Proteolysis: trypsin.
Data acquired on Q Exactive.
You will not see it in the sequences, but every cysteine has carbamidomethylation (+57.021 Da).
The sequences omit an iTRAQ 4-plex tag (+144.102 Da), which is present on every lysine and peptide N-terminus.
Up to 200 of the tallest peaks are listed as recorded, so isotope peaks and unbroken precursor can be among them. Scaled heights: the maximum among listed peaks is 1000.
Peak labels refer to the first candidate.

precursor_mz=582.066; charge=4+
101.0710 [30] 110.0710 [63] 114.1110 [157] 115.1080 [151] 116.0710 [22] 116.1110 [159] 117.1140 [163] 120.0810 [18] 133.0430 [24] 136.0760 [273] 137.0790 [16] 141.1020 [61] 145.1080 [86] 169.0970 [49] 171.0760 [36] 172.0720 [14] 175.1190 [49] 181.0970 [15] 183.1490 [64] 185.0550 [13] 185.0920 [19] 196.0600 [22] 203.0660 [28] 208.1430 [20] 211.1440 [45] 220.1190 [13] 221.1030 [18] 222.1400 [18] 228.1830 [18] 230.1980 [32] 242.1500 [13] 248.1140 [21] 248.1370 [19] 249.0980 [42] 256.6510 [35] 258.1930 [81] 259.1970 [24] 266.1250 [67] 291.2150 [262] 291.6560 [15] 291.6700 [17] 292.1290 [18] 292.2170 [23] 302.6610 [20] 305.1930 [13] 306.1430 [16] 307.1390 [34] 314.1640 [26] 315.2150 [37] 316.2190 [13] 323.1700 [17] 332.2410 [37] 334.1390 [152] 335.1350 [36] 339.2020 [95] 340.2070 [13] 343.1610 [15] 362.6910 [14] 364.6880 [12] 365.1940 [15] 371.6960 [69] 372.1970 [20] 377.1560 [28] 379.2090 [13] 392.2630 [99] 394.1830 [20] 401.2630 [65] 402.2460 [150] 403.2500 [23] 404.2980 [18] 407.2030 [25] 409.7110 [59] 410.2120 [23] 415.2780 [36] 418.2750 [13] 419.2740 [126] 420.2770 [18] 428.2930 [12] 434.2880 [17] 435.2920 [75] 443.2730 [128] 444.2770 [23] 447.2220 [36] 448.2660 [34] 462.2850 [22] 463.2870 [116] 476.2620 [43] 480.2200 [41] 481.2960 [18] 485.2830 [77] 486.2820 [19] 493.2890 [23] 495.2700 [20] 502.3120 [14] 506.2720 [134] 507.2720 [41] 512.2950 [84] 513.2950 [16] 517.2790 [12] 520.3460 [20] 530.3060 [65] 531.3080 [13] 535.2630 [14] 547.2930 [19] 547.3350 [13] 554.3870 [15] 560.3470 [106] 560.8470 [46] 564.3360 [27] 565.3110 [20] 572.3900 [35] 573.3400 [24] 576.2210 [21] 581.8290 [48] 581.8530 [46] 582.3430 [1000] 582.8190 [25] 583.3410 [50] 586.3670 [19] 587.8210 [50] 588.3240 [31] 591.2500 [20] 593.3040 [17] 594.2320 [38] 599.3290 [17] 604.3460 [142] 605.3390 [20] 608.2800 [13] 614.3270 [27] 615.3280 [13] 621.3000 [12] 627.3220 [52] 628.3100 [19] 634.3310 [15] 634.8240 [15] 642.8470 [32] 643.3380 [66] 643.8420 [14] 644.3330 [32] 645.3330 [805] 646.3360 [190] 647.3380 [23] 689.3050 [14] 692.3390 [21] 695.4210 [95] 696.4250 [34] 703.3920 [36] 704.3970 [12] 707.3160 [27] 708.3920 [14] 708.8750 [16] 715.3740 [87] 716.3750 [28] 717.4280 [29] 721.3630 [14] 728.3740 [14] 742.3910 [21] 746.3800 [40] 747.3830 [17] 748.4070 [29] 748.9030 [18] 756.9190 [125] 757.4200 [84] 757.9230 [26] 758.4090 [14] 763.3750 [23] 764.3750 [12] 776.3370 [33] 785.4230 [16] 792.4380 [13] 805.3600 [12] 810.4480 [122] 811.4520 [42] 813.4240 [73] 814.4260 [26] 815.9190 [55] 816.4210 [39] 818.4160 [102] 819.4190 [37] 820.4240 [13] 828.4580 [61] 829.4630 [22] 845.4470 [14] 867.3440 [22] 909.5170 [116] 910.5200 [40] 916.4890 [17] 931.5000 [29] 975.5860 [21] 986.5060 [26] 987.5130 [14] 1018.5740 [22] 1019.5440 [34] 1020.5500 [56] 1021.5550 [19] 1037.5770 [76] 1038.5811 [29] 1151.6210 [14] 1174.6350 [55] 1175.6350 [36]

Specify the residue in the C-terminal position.
Residue: lysine (K).

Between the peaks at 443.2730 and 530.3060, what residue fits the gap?
It works out to 87.0330, which fits serine (S) (residue mass 87.0320).

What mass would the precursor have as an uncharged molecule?
In daltons, 2324.235, from (m/z − 1.00728) × 4.

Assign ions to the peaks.
ion	m/z
y1 +K	291.22
y2 +Q	419.27
y3++ +Y	291.67
y4 +I	695.42
y5 +D	810.45
y6 +V	909.52
y7 +Q	1037.58
y8 +H	1174.64
y8++	587.82
y10++ +LQ	708.39
y11++ +P	756.92
y12++ +A	792.44
b1 +L	258.19
b2 +G	315.22
b3 +Q	443.27
b4 +S	530.31
b5 +D	645.33
b6 +P	742.39
b7 +A	813.42
b10 +PLQ	1151.62
b12++ +HQ	708.88
b13++ +V	758.41
b14++ +D	815.92
y2-H2O	401.26
y2-NH3	402.25
y3-NH3	565.31
y7-NH3	1020.55
y9-H2O++	642.85
y9-NH3++	643.34
y11-NH3++	748.41
b4-H2O	512.30
b5-H2O	627.32
b5-NH3	628.31
a1	230.20
a3	415.28
a4	502.31
a7	785.42
int. PA-CO	141.10
int. PA	169.10
int. PL-CO	183.15
int. SD-H2O	185.06
int. SD	203.07
int. PL	211.14
int. LQ	242.15
int. QH	266.13
int. YQ	292.13
int. PLQ	339.20
int. QVD	343.16
int. HQV	365.19
int. LQH	379.21
int. QHQ	394.18
int. PLQH	476.26
int. HQVD	480.22
int. PLQHQV	703.39
Q immonium	101.07
H immonium	110.07
Y immonium	136.08
intact tag	145.11
reporter	114.11
reporter	115.11
reporter	116.11
reporter	117.11
Y immonium isotope	137.08
b1 isotope	259.20
b2 isotope	316.22
int. PLQ isotope	340.21
y2-NH3 isotope	403.25
y2 isotope	420.28
b3 isotope	444.28
b4-H2O isotope	513.30
b4 isotope	531.31
y8++ isotope	588.32
y9-NH3++ isotope	643.84
b5 isotope	646.34
b5 2nd isotope	647.34
y4 isotope	696.43
int. PLQHQV isotope	704.40
y11-NH3++ isotope	748.90
y11++ isotope	757.42
y11++ 2nd isotope	757.92
y5 isotope	811.45
b7 isotope	814.43
b14++ isotope	816.42
y6 isotope	910.52
y7-NH3 isotope	1021.56
y7 isotope	1038.58
y8 isotope	1175.64

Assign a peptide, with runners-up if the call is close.
LGQSDPAPLQHQVDIYQK
Confidence: 99%
Not ruled out: none

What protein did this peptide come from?
Transketolase (Tkt, P40142), residues 187 to 204 (shared; other genes: 1).

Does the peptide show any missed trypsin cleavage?
No.

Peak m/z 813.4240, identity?
m/z 813.4240 is due to b7, that is, the first 7 residues (LGQSDPA), charge 1+.

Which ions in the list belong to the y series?
y1, y2, y3, y4, y5, y6, y7, y8, y10, y11 and y12.